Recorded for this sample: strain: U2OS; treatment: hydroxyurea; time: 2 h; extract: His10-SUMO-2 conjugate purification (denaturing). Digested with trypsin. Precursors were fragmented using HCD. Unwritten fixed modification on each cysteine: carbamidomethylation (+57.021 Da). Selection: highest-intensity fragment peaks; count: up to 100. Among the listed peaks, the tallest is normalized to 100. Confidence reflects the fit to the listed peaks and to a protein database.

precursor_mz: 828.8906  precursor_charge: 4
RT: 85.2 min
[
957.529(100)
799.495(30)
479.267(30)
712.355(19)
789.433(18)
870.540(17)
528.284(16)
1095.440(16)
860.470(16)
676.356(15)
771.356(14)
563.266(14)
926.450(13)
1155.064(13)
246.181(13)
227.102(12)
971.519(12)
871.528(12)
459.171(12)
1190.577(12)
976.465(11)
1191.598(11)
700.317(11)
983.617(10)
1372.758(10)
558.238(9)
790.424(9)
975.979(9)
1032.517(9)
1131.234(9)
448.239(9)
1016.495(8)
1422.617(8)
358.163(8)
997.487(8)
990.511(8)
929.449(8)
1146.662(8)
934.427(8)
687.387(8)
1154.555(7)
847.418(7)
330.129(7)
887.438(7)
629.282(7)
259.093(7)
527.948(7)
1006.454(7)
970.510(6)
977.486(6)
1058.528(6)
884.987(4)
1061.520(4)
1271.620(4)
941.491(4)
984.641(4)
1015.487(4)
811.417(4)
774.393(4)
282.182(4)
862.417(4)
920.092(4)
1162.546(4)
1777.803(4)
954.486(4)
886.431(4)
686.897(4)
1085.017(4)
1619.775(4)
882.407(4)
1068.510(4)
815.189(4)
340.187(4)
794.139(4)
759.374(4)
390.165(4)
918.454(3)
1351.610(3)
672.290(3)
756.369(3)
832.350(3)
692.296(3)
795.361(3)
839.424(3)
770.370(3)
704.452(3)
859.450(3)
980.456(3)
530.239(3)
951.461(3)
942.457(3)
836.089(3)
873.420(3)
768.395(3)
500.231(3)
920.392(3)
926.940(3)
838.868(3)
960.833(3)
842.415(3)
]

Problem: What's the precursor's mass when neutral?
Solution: 3311.533 Da. Working: subtract the proton mass 1.00728 from the m/z, then multiply by 4.

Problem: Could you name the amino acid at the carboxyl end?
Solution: Residue: lysine (K).

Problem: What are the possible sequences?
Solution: AEEEVAAAYADELVRCPSCSFPALLDSDVK (high, 99%)

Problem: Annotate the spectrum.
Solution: 246.18 -> y2+, 448.24 -> y4+, 563.27 -> y5+, 676.36 -> y6+, 789.43 -> y7+, 860.47 -> y8+, 957.53 -> y9+, 479.27 -> y9++, 926.45 -> y16++, 975.98 -> y17++, 1032.52 -> y18++, 1154.56 -> y20++, 1271.62 -> y22++, 330.13 -> b3+, 459.17 -> b4+, 558.24 -> b5+, 629.28 -> b6+, 700.32 -> b7+, 771.36 -> b8+, 934.43 -> b9+, 1777.80 -> b16+, 759.37 -> y14-H2O++, 259.09 -> internal-EE, 282.18 -> internal-PAL, 358.16 -> internal-EEV, 1155.06 -> y20++ isotope

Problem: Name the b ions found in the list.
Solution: b3, b4, b5, b6, b7, b8, b9 and b16.

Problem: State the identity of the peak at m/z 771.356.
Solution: m/z 771.356 represents b8+, namely the first 8 residues (AEEEVAAA), charge 1+.

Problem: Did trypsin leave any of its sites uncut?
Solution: Yes, 1; the enzyme did not cut after R15.